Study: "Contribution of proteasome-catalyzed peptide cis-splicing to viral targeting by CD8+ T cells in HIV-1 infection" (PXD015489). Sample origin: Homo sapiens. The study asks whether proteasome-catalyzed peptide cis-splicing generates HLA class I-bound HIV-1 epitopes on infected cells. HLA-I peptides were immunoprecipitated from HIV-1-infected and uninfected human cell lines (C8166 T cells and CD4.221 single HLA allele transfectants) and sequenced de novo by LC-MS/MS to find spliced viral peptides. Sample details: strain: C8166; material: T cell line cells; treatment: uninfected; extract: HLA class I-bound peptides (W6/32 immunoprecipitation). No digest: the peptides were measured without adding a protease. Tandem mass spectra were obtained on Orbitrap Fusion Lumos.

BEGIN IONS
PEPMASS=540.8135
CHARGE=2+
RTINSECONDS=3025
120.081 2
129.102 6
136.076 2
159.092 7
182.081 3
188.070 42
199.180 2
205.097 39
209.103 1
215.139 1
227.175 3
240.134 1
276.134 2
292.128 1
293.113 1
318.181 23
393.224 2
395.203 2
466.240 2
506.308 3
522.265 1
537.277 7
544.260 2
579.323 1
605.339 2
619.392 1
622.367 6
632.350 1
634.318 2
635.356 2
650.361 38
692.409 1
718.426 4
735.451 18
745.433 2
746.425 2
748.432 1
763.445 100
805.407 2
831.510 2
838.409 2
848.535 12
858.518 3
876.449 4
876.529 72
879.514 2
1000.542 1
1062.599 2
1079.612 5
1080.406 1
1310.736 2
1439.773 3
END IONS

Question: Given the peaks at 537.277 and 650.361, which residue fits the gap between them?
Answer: With a residue mass of 113.084, leucine or isoleucine (L/I) matches the gap of 113.084.

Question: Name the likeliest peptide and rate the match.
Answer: KEHAAIILW, secure, 99%

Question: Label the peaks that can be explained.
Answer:
b7: 763.445
b8: 876.529
y1: 205.097
b6: 650.361
y2: 318.181
a7: 735.451
a8: 848.535
imm W: 159.092
b5: 537.277
a6: 622.367
internal II: 227.175
b8-H2O: 858.518
internal II-CO: 199.180
b7-H2O: 745.433
internal HAAI: 393.224
b4: 466.240
b3: 395.203
b7-NH3: 746.425
b6-H2O: 632.350
b2-H2O: 240.134
internal HA: 209.103

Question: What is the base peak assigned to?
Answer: m/z 763.445 is labelled b7, which refers to the first 7 residues (KEHAAII), charge 1+.

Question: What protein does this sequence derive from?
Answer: Elongator complex protein 2 (ELP2, Q6IA86), residues 591 to 599.